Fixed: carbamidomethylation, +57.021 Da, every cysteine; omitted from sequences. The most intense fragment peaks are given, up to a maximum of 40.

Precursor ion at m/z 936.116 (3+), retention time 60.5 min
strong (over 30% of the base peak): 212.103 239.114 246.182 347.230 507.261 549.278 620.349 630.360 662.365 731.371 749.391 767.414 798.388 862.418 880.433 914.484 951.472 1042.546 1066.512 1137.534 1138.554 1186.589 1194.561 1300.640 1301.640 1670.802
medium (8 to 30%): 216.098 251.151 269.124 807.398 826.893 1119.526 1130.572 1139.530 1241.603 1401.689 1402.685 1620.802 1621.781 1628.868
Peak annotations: 212.103 = PN internal, 216.098 = NT internal, 239.114 = b2, 246.182 = y2, 269.124 = GPN internal, 347.230 = y3, 507.261 = y4, 549.278 = b6, 620.349 = y5, 662.365 = b7, 749.391 = b8, 767.414 = y6, 798.388 = y14-NH3++, 826.893 = y15-NH3++, 862.418 = b9-H2O, 880.433 = b9, 914.484 = y7, 951.472 = b10, 1042.546 = y8, 1066.512 = b11, 1119.526 = b12-H2O, 1137.534 = b12, 1186.589 = y10, 1194.561 = b13, 1300.640 = y11, 1301.640 = y11 isotope, 1401.689 = y12, 1402.685 = y12 isotope
Sequences that fit:
1. HTGPGVLSMAN(+0.98)AGPNTNGSQFFLCTVK	99%
Calculated mass: 2805.3214 Da
Measured neutral mass: 2805.326 Da

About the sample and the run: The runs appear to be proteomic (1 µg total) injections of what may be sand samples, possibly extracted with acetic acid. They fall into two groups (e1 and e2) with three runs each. Enzyme used for proteolysis: trypsin. Fragment ions were generated by HCD.